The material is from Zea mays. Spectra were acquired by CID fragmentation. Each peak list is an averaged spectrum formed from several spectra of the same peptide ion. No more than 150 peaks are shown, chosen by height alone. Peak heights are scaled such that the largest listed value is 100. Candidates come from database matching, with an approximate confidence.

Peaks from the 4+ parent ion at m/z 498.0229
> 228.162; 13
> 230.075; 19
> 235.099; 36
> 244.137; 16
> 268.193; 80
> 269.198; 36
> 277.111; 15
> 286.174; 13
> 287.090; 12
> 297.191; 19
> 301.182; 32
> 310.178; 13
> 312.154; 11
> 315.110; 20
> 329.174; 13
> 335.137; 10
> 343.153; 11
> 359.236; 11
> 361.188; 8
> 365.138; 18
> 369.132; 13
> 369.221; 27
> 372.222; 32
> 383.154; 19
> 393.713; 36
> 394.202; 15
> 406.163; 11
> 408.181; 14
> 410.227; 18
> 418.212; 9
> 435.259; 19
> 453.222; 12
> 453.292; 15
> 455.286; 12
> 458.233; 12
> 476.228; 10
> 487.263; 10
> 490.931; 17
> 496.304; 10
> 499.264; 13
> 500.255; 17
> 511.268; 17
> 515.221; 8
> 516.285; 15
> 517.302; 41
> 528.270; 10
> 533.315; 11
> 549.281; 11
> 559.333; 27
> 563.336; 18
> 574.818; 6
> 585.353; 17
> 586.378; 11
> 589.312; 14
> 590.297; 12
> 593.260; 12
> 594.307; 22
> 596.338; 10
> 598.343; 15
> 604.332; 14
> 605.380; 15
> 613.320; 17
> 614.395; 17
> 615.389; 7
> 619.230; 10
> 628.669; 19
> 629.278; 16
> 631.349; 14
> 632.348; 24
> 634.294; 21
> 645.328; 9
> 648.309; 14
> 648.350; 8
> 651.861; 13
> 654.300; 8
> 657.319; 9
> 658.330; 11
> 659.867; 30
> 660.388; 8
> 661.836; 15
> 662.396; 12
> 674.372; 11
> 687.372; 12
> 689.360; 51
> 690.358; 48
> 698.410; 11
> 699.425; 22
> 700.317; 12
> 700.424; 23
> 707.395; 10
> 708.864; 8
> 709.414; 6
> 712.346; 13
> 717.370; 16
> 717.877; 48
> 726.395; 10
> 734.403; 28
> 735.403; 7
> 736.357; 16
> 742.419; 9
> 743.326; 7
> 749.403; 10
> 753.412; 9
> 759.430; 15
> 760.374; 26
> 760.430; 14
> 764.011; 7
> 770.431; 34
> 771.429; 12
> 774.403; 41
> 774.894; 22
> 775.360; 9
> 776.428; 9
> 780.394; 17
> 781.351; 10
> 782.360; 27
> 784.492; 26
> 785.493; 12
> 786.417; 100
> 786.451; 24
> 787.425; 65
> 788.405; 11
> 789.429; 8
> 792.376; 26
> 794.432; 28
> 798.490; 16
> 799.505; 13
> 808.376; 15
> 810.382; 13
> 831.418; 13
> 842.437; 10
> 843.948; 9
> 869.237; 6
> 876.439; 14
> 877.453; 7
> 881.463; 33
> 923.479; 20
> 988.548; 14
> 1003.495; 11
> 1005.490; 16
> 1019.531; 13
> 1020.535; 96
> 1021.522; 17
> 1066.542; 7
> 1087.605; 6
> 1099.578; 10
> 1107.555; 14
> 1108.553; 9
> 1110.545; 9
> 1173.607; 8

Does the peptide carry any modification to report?
Yes, it is modified: carbamidomethylation on C14.

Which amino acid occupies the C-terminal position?
R, arginine.

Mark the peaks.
{"359.24": "y3", "632.35": "y5", "689.36": "y6", "786.42": "y7", "393.71": "y7^2", "923.48": "y8", "1020.54": "y9", "574.82": "y10^2", "631.35": "y11^2", "659.87": "y12^2", "717.37": "y13^2", "774.40": "y14^2", "329.17": "b3", "455.29": "y4-NH3", "1003.50": "y9-NH3", "708.86": "y13-NH3^2", "312.15": "b3-NH3", "654.30": "b6-NH3", "301.18": "a3", "287.09": "internal NDG", "315.11": "internal PGC[Carbamidomethyl]", "343.15": "internal LND", "458.23": "internal C[Carbamidomethyl]LLA", "774.89": "y14^2 isotope", "787.43": "y7 isotope", "1021.52": "y9 isotope"}

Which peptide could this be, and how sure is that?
{"SQLLNDGLKPHPGC[Carbamidomethyl]LLAR": "firm"}

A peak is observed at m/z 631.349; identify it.
The signal at m/z 631.349 is annotated y11^2: the last 11 residues (LKPHPGCLLAR), charge 2+.